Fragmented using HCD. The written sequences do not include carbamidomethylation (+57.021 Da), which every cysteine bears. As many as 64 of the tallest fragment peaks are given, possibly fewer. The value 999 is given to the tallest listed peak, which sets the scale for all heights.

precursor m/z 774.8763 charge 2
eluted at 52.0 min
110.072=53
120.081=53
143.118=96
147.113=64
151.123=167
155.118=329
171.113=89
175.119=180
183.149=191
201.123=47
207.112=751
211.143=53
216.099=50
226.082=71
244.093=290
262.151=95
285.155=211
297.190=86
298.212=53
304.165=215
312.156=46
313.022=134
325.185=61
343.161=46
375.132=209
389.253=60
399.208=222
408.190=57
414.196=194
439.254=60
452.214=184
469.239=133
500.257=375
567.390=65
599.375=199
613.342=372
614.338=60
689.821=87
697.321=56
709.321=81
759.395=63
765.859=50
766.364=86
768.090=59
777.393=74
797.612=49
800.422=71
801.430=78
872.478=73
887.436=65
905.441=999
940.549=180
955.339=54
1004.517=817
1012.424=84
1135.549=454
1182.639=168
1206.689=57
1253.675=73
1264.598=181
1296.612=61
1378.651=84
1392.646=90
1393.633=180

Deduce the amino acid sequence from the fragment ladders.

The 2+ precursor at m/z 774.8763 corresponds to a neutral mass of 1547.738 Da.

In the y series, reading runs from the C-terminus and begins at water plus a proton (19.018):
y1 175.119: +156.101 = R
y2 262.151: +87.032 = S
y3 399.208: +137.057 = H
y4 500.257: +101.049 = T
y5 613.342: +113.085 = L/I
y7 905.441: +292.099 = perhaps E + Y (order unknown)
y8 1004.517: +99.076 = V
y9 1135.549: +131.032 = M
y10 1264.598: +129.049 = E
y11 1378.651: +114.053 = N
The gap from the last y ion to the whole peptide (MH+) is 170.09, which corresponds to perhaps A + V, or G + L/I (order unknown)

b series from the N-terminal end, starting value H+ (1.007):
b2 171.113: +170.106 = perhaps A + V, or G + L/I (order unknown)
b3 285.155: +114.042 = N
b4 414.196: +129.041 = E

Reading, N- to C-terminus: [170.106 Da]NEMV[292.099 Da]LTHSR (unresolved stretches are given as masses). Any L could be I.

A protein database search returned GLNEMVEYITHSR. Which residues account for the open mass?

- GL: calculated 170.106, observed 170.106
- EY: calculated 292.106, observed 292.099
Whole peptide: calculated 1547.740 Da, measured 1547.738.

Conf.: confident, 99%
Marked peaks:
175.119,y1 +R
262.151,y2 +S
399.208,y3 +H
500.257,y4 +T
613.342,y5 +I
905.441,y7 +EY
1004.517,y8 +V
1135.549,y9 +M
1264.598,y10 +E
1378.651,y11 +N
689.821,y11 2+
171.113,b2 +GL
285.155,b3 +N
414.196,b4 +E
887.436,y7-H2O
143.118,a2
766.364,precursor-NH3 2+
216.099,internal NE-CO
226.082,internal NE-H2O
244.093,internal NE
375.132,internal NEM
110.072,imm H